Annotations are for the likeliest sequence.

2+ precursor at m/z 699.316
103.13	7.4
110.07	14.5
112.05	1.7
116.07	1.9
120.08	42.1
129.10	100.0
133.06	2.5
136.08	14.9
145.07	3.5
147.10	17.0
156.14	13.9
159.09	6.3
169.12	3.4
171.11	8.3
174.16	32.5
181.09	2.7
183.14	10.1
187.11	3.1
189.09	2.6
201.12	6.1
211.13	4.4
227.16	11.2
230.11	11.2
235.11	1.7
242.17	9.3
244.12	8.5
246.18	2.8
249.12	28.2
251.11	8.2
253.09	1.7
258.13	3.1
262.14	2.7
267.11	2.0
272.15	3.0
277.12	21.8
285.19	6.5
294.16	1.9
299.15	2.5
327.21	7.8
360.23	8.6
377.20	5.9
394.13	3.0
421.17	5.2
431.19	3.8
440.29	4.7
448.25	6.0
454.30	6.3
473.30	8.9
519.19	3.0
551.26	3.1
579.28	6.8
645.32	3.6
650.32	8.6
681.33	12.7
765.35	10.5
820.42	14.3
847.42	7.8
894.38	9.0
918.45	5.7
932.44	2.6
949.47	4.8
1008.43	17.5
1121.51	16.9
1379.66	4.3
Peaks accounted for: 120.08: F immonium; 129.10: y1-H2O; 249.12: a2; 277.12: b2; 377.20: y3; 448.25: y4; 579.28: y5; 650.32: y6; 765.35: y7; 894.38: y8; 1008.43: y9; 1121.51: y10
First choice: FELNEDAMATEK
Certainty: high
Modifications: none | Theoretical neutral mass: 1396.6180 Da | Backbone bonds with an ion: 8 of 11 | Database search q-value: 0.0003 | Residues the ladder does not order: F1-E2, T10-K12

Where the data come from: Cleaved with trypsin.